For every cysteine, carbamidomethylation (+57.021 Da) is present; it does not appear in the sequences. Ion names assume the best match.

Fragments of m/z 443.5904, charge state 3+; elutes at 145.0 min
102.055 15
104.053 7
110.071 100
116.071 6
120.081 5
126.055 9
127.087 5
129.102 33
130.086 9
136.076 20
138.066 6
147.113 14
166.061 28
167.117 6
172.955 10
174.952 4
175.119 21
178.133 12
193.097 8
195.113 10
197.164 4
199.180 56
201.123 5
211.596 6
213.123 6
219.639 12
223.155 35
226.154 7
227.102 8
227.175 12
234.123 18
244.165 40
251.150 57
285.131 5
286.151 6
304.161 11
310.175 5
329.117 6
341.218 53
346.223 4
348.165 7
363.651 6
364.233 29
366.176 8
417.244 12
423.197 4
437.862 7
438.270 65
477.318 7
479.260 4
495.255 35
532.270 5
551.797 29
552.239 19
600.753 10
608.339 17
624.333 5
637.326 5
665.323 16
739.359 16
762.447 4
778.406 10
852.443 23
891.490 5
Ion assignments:
102.055 Imm-E
110.071 Imm-H
129.102 y1-H2O
130.086 y1-NH3
147.113 y1
167.117 int(PP-CO)
195.113 int(PP)
199.180 a2
219.639 y4 2+
223.155 int(IH-CO)
226.154 y2-H2O
227.102 int(EP)
227.175 b2
244.165 y2
251.150 int(IH)
304.161 y6-NH3 2+
341.218 y3
364.233 int(IIH)
366.176 int(HID)
423.197 int(HIDG)
438.270 y4
477.318 b4
479.260 int(IHID)
495.255 y9 2+
551.797 y10 2+
608.339 y11 2+
624.333 y6
739.359 y7
762.447 b7
852.443 y8
891.490 b8
Sequences that fit:
- LIIHIDGEPPPK: 99%
Modifications: none | Calculated mass: 1327.7500 Da | Mass error: -0.5 ppm | Bond coverage: 11 of 11 | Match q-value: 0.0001 | Protein's organism: Brugia malayi | Observed mass: 1327.749 Da | Order not fixed by the main ion series: none

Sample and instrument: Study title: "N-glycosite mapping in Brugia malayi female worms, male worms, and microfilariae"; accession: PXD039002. The sample derives from Brugia malayi. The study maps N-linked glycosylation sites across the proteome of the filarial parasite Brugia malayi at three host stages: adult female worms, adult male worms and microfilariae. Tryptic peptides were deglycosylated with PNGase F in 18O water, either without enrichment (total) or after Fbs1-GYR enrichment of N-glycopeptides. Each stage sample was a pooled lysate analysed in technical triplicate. The sample: material: whole worms; time: adult male; treatment: PNGase F deglycosylation in 18O water; extract: total tryptic peptides (no enrichment). Digested with trypsin. The peptides were measured on Q Exactive.